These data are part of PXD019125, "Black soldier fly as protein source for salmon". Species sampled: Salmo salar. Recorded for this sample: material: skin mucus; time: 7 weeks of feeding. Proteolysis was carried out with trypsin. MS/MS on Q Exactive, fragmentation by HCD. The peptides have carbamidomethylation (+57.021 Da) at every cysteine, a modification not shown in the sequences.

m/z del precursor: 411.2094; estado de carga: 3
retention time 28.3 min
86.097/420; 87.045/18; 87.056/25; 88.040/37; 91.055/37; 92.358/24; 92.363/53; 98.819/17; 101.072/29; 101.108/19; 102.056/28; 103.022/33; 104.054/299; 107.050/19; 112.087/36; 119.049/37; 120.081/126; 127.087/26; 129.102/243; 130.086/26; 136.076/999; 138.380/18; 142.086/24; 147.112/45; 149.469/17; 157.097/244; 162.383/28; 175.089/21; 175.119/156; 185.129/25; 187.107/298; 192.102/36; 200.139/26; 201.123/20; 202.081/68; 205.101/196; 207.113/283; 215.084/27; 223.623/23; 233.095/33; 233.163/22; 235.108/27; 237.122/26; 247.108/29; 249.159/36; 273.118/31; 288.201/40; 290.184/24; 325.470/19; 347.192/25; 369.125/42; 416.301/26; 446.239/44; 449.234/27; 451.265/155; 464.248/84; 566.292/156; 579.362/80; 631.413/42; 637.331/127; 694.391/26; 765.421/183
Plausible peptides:
1) KAYTMADYLR	99%
Mods: none
Formula: C55H86N14O16S
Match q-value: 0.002
Protein: Profilin (PROF2, B5X4T2)
Residues: 126-135
Taxon: Salmo salar
Order not fixed by the main ion series: K1-A2, Y3-T4
Fragment annotation: 136.076 -> imm. Y | 86.097 -> imm. L/I | 104.054 -> imm. M | 207.113 -> internal AY-CO | 205.101 -> internal TM-CO | 566.292 -> y4 | 175.119 -> y1 | 451.265 -> y3 | 637.331 -> y5 | 464.248 -> b4 | 446.239 -> b4-H2O | 288.201 -> y2 | 88.040 -> imm. D | 112.087 -> imm. R-NH3 | 233.095 -> internal TM | 235.108 -> internal AY | 215.084 -> internal TM-H2O | 200.139 -> b2 | 223.623 -> b4-H2O 2+ | 101.108 -> a1